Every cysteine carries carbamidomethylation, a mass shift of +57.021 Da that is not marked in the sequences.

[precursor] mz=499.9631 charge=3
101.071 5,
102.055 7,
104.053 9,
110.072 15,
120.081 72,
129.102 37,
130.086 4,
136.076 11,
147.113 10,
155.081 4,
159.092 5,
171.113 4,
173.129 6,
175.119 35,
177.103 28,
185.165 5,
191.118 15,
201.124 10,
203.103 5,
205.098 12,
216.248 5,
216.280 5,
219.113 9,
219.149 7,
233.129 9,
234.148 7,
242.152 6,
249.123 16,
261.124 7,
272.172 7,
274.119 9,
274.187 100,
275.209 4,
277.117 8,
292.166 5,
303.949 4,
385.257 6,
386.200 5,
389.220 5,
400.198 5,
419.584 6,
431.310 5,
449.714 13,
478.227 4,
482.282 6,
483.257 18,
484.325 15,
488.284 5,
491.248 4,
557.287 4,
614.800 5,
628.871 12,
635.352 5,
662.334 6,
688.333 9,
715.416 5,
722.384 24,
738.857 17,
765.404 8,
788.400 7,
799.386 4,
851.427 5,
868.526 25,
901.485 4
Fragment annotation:
| m/z | ion |
|---|---|
| 175.12 | y_1 |
| 272.17 | y_2 |
| 385.26 | y_3 |
| 484.33 | y_4 |
| 868.53 | y_8 |
| 628.87 | y_11(2+) |
| 419.58 | y_11(3+) |
| 242.15 | b_3 |
| 101.07 | a_2 |
| 136.08 | immonium Y |
Suggested sequence: AGLPYKPSTVVIPR
Posterior probability: 90%
Other possibilities: -
Mods: none
Calculated mass: 1496.8715 Da
Precursor error: -2.7 ppm
Explained intensity: 17%
Bonds covered: 6 of 13
Source protein: Claudin-15 (Cldn15, Q9Z0S5)
Position in protein: 195-208
Taxon: Mus musculus
Precursor neutral mass: 1496.867 Da
Stretches of unproven order: A1-L3, P4-K6, P7-V10

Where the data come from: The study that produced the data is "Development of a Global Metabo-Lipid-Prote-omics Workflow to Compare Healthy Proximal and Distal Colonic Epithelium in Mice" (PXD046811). Species of origin: Mus musculus. Recorded for this sample: genotype: wild type; health: healthy. Enzyme used for proteolysis: trypsin. Fragmentation was carried out by HCD, with Q Exactive HF-X as the instrument.